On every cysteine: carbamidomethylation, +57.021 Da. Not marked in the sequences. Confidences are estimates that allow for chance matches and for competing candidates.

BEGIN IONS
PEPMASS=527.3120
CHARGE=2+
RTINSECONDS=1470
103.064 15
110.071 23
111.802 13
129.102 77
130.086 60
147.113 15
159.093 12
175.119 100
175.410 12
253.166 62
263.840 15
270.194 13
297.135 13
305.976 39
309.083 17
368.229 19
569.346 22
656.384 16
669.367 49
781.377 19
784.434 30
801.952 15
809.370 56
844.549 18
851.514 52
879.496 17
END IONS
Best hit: IRQSPSPLR
How sure: 99%
Calculated mass: 1052.6091 Da
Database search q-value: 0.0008
From protein: PDZ and LIM domain protein 2 (PDLIM2, Q96JY6)
Residues: 69-77
Protein's organism: Homo sapiens
Precursor neutral mass: 1052.609 Da
Order not shown by the fragments: I1-R2, P5-S6, P7-L8
Peak identities: 175.119 is y1+; 253.166 is b2-NH3+; 270.194 is b2+; 368.229 is y3-NH3+; 569.346 is y5+; 656.384 is y6+; 669.367 is b6+; 784.434 is y7+; 851.514 is a8+; 879.496 is b8+

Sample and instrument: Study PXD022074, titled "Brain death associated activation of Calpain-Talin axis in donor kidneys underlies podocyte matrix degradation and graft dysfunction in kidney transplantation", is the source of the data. Biological source: Homo sapiens. Sample conditions: run type: fraction series; material: kidney cortex biopsy, pooled; fraction: gel slice 16. Proteolysis: trypsin. These spectra were measured on Q Exactive HF.